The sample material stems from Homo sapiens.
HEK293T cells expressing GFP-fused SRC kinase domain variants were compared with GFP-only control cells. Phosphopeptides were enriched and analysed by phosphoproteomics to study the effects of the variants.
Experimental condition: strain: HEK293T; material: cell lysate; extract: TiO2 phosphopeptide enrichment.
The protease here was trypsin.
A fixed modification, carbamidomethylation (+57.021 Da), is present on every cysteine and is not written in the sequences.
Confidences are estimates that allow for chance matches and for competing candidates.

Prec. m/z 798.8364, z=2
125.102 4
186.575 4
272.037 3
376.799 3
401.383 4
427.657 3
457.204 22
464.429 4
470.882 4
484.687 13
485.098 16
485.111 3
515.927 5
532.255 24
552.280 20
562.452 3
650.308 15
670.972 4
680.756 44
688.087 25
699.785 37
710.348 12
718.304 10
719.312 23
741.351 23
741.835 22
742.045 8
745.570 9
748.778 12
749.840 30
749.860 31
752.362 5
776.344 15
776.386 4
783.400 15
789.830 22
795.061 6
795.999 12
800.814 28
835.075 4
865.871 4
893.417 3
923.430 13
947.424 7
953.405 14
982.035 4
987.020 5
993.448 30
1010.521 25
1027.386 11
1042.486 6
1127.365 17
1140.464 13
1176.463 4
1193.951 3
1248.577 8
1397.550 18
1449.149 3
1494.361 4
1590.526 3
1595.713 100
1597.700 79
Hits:
- QAEQLS[+79.9663]AAGEGGDAGR, good
Precursor error: +0.3 ppm | Explained intensity: 22% | Protein match: RNA-binding protein PNO1 (PNO1, Q9NRX1) | Location: 31-46 | Taxon: Homo sapiens | Measured neutral mass: 1595.658 Da | Residues whose order the peaks leave open: Q1-A2, E3-Q4, S6-A8, G9-E10, G11-R16
Ions assigned:
ion	m/z
prec-H3PO4++	749.84
y6	532.26
b4	457.20
prec-H2O++	789.83
b5-H2O	552.28
y14	1397.55
y14-H3PO4++	650.31
y12	1140.46
b7-H3PO4	710.35
y11	1027.39
y8	718.30
y12-H3PO4	1042.49